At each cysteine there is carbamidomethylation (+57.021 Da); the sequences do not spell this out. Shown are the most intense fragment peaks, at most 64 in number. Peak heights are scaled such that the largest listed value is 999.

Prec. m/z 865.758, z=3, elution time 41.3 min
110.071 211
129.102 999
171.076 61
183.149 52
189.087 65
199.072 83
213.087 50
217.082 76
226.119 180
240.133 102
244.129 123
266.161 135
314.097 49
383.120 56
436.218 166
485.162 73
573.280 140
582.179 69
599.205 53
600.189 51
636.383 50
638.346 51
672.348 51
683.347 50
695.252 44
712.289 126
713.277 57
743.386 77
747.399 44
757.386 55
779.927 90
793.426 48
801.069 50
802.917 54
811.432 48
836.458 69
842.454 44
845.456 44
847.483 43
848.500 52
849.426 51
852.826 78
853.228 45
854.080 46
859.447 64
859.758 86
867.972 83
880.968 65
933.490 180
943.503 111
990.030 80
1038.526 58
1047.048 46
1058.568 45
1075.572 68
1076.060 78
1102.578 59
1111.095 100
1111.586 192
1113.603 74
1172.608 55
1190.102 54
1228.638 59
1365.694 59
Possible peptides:
#1 ESDNGNIMIQKHDGITVAVHKMAS: 0.99
Modified residues: none; Molecular formula: C108H179N33O37S2; Backbone bonds with an ion: 17 of 23; Protein: Ragulator complex protein LAMTOR5 (LAMTOR5, O43504); Position in protein: 68-91; Species: Homo sapiens; Precursor neutral mass: 2594.252 Da; Order not shown by the fragments: E1-S2, D3-N4, G14-I15, K21-S24
Peaks accounted for: 110.071 (immonium H), 933.490 (y17 2+), 436.218 (y4), 573.280 (y5), 266.161 (internal KH), 712.289 (b7-H2O), 943.503 (y9), 859.758 (parent-H2O 3+), 199.072 (b2-H2O), 867.972 (y16 2+), 990.030 (y18 2+), 743.386 (y7), 217.082 (b2), 1113.603 (y11), 485.162 (b5-H2O), 1075.572 (y20 2+), 189.087 (a2), 859.447 (y16-NH3 2+), 1228.638 (y12), 1365.694 (y13), 1038.526 (y19-NH3 2+), 713.277 (b7-NH3), 802.917 (y15-NH3 2+), 1190.102 (y22 2+), 599.205 (b6-H2O), 672.348 (y6), 600.189 (b6-NH3), 683.347 (y13 2+), 314.097 (b3-H2O), 811.432 (y15 2+), 1047.048 (y19 2+), 747.399 (y14 2+), 842.454 (y8)

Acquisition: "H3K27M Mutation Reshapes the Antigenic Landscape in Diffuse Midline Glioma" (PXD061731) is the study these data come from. The analysed material came from Homo sapiens. Experimental condition: strain: BT245; material: cells; genotype: H3K27M knockout (mutant H3F3A allele disrupted); health: diffuse midline glioma, H3K27-altered; treatment: untreated; medium: tumour stem medium; extract: HLA class I immunoprecipitation (W6/32). No protease was added before measurement. Spectra were acquired by HCD fragmentation; the instrument was Orbitrap Exploris 480.